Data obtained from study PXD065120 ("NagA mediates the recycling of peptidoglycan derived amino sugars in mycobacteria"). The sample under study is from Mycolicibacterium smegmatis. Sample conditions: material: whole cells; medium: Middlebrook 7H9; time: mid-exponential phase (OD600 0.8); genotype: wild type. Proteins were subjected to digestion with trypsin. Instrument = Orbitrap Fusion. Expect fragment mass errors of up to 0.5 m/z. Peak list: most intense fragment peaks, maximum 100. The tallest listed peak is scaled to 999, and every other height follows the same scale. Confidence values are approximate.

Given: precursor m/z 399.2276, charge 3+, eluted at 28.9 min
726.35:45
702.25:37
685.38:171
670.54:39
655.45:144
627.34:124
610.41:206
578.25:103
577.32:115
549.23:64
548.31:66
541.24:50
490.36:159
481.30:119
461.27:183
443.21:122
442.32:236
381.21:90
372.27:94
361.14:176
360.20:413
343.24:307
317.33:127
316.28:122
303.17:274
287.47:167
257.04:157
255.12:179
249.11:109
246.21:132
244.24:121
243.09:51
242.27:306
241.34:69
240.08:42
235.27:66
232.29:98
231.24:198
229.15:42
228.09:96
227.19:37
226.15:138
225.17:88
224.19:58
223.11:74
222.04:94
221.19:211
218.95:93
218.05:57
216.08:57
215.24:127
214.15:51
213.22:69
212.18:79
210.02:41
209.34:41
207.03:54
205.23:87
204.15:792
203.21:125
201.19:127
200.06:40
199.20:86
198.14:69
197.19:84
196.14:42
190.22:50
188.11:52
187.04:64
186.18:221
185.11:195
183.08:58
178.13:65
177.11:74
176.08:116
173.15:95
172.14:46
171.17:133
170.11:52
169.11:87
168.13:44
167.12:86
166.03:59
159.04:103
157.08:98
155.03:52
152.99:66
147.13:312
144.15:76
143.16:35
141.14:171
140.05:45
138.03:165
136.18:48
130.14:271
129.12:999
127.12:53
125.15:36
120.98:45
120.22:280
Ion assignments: 147.13 y1; 204.15 y2; 303.17 y3; 360.20 y4; 461.27 y5; 548.31 y6; 242.27 b2; 343.24 b3; 490.36 b4; 129.12 y1-H2O; 186.18 y2-H2O; 225.17 b2-NH3; 120.22 imm. F
Sequences that fit:
1. KLTFTGSTGVGK (99%)
Modified residues: none; Calculated monoisotopic mass: 1194.6608 Da; Precursor mass error: +0.1 ppm; Share of listed intensity explained: 35%; Backbone bonds with an ion: 9 of 11; Precursor neutral mass: 1194.661 Da